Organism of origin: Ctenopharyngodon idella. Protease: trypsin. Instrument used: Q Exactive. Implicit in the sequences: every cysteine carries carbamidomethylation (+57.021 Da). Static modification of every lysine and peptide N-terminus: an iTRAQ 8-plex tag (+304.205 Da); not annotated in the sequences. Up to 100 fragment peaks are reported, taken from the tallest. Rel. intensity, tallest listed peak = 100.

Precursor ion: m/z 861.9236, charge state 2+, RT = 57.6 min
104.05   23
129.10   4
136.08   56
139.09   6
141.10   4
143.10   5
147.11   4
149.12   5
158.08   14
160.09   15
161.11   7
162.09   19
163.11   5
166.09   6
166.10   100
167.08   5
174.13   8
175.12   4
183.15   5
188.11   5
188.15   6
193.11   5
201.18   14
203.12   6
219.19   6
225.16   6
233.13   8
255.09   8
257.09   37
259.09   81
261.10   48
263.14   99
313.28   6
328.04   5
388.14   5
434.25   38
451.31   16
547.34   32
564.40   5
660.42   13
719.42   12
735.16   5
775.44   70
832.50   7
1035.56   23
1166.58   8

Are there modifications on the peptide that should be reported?
None to report.

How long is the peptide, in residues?
Its length is 11 residues.

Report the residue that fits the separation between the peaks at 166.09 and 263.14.
The two peaks differ by 97.05; this matches proline (P), residue mass 97.05.

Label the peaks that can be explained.
166.09 [y1 +F] | 263.14 [y2 +P] | 434.25 [b1 +E] | 547.34 [b2 +L] | 660.42 [b3 +I] | 775.44 [b4 +D] | 1035.56 [b6 +PY] | 1166.58 [b7 +M] | 104.05 [imm(M)] | 136.08 [imm(Y)]

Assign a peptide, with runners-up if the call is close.
ELIDPYMYMPF, firm, 99%

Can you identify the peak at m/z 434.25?
The m/z 434.25 peak is b1, meaning the first residue (E), charge 1+.

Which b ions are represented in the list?
b1, b2, b3, b4, b6 and b7.